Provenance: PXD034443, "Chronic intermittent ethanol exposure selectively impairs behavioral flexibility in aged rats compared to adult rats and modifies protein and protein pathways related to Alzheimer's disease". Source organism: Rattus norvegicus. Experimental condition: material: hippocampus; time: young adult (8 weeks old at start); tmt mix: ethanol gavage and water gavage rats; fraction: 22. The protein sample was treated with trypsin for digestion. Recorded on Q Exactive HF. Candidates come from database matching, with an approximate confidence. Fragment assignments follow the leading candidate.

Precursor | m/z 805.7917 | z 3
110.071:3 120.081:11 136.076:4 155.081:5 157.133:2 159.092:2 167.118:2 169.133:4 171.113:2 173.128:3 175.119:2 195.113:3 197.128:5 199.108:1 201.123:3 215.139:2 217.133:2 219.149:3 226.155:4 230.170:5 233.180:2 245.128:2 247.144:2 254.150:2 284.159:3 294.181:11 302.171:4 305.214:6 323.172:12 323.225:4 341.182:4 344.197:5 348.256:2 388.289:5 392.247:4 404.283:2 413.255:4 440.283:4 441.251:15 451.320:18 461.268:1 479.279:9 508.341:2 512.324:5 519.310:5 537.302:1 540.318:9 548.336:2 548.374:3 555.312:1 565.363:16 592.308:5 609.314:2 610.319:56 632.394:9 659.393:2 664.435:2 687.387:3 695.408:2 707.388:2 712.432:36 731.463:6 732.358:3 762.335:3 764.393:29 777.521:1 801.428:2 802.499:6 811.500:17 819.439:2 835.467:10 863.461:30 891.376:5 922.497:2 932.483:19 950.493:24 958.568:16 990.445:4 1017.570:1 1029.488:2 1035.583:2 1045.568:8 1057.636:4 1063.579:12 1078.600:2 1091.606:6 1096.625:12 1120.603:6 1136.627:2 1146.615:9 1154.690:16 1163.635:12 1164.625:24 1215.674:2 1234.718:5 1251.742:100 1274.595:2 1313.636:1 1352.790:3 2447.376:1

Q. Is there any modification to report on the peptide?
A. Yes. Modification entry: a TMTpro tag on the N-terminus and a TMTpro tag on K17.

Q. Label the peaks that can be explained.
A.
| m/z | ion |
|---|---|
| 1251.742 | y8 |
| 610.319 | b3 |
| 712.432 | y3 |
| 863.461 | b6 |
| 764.393 | b5 |
| 950.493 | b7 |
| 1164.625 | b9 |
| 932.483 | b7-H2O |
| 451.320 | y1 |
| 811.500 | y4 |
| 958.568 | y5 |
| 565.363 | y2 |
| 1154.690 | y7 |
| 441.251 | PPVF internal |
| 1063.579 | b8 |
| 294.181 | PPV internal |
| 120.081 | imm. F |
| 835.467 | a6 |
| 1146.615 | b9-H2O |
| 540.318 | PPVFV internal |
| 479.279 | b2 |
| 1045.568 | b8-H2O |
| 305.214 | tag ion |
| 592.308 | b3-H2O |
| 344.197 | PVF internal |
| 1234.718 | y8-NH3 |
| 197.128 | PV internal |
| 155.081 | PG internal |
| 1057.636 | y6 |
| 341.182 | PGVS internal |
| 169.133 | PV-CO internal |
| 392.247 | b1 |
| 302.171 | SLT internal |
| 201.123 | SL internal |
| 284.159 | SLT-H2O internal |
| 687.387 | PPVFVF internal |
| 173.128 | SL-CO internal |
| 1352.790 | y9 |
| 219.149 | VF-CO internal |
| 195.113 | PP internal |
| 215.139 | LT internal |
| 1035.583 | a8 |
| 254.150 | PGV internal |
| 922.497 | a7 |
| 695.408 | y3-NH3 |
| 171.113 | TP-CO internal |
| 1136.627 | a9 |
| 247.144 | VF internal |
| 167.118 | PP-CO internal |
| 548.336 | y2-NH3 |
| 199.108 | TP internal |
| 461.268 | b2-H2O |
| 555.312 | PGVSLT internal |

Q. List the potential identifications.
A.
* (+304.21)-SSMPGVSLTPPVFVFNK(+304.21) (confidence 0.99)